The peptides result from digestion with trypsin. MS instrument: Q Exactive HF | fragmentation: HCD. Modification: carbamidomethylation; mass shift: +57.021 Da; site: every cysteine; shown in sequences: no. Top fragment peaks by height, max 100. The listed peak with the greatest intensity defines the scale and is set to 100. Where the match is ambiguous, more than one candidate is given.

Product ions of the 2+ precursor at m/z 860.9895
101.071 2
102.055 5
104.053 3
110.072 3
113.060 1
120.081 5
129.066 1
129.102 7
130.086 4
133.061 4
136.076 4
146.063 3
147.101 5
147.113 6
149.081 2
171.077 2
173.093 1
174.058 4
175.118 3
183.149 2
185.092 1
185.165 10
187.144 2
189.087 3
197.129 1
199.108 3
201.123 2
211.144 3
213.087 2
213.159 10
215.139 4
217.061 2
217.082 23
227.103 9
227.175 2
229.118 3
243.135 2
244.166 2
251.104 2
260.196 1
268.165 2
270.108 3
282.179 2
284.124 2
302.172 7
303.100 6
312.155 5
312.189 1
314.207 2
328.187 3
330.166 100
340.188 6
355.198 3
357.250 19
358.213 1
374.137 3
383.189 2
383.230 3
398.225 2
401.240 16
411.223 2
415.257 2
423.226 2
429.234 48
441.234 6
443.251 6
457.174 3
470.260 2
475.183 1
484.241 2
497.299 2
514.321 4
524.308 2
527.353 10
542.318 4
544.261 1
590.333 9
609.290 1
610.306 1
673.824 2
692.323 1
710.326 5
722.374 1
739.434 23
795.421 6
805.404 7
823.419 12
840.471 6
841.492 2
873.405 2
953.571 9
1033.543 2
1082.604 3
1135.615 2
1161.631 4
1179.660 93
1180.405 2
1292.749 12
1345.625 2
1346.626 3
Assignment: TDLVIPELTPDGLPLK (firm)
Modified residues: none; Molecular formula: C79H133N17O25; Precursor mass error: -0.8 ppm; Matched intensity: 76%; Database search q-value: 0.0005; Order not fixed by the main ion series: T1-D2, L8-T9, P10-D11, G12-L13
Assigned peaks: imm E = 102.055 | y1-H2O = 129.102 | y1-NH3 = 130.086 | y1 = 147.113 | internal IP-CO = 183.149 | internal PD-CO = 185.092 | internal LV-CO = 185.165 | internal LT-CO = 187.144 | a2 = 189.087 | internal LT-H2O = 197.129 | internal TP = 199.108 | internal DL-CO = 201.123 | internal IP = 211.144 | internal PD = 213.087 | internal LV = 213.159 | internal LT = 215.139 | b2 = 217.082 | internal PE = 227.103 | internal DL = 229.118 | internal EL = 243.135 | y2 = 260.196 | internal GLP = 268.165 | internal PDG = 270.108 | a3 = 302.172 | b3-H2O = 312.155 | internal LTP = 312.189 | internal DLV = 328.187 | b3 = 330.166 | internal IPE = 340.188 | y3 = 357.250 | internal PDGL = 383.189 | a4 = 401.240 | b4-H2O = 411.223 | b4 = 429.234 | internal PELT = 441.234 | a5 = 514.321 | b5-H2O = 524.308 | y5 = 527.353 | b5 = 542.318 | y11++ = 590.333 | y7 = 739.434 | y9 = 953.571 | y10 = 1082.604 | y11 = 1179.660 | y12 = 1292.749